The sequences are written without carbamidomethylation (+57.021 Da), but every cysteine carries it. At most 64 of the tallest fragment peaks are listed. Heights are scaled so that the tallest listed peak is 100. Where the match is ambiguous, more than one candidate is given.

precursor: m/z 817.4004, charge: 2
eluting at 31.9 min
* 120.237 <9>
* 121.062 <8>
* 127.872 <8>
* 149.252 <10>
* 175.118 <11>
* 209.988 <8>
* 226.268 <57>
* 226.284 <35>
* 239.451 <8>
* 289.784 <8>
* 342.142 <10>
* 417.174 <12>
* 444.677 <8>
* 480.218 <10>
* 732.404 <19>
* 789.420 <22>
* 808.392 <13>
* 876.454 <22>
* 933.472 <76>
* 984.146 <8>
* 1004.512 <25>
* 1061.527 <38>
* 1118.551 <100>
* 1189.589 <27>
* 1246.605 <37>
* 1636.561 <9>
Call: VGSGSGAGGAGSGSGSGGVLR
Conf.: almost certain, 99%
Other possibilities: none
Chemical formula: C63H108N24O27; Bonds covered: 10 of 20; Protein match: AAA+ ATPase domain-containing protein (CHLRE_01g019850v5, A0A2K3E613); Residues: 251-271; Taxon: Chlamydomonas reinhardtii; Neutral mass: 1632.786 Da; Order not fixed by the main ion series: V1-S5, S14-L20
Explained peaks:
y1: 175.118
y8: 732.404
y9: 789.420
precursor-H2O++: 808.392
y10: 876.454
y11: 933.472
y12: 1004.512
y13: 1061.527
y14: 1118.551
y15: 1189.589
y16: 1246.605

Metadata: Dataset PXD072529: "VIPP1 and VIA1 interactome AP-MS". Species in the dataset: Synechocystis sp. PCC 6803 and Chlamydomonas reinhardtii. Recorded for this sample: extract: co-immunoprecipitation eluate, in-gel trypsin digest. Enzymatic digestion was performed using trypsin. Which fragmentation method? HCD.